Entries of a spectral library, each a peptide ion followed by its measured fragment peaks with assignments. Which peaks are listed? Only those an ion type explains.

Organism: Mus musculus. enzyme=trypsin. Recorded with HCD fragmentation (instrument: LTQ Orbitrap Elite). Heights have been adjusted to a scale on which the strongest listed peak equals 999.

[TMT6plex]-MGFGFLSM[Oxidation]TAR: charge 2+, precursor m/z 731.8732
104.053, 105 [immonium M]
120.081, 324 [immonium F]
158.092, 121 [y1-NH3]
175.119, 551 [y1]
229.130, 151 [y2-NH3]
230.170, 999 [tag ion]
246.157, 199 [y2]
330.180, 110 [y3-NH3]
347.205, 92 [y3]
361.210, 103 [b1]
Probability correct: 98%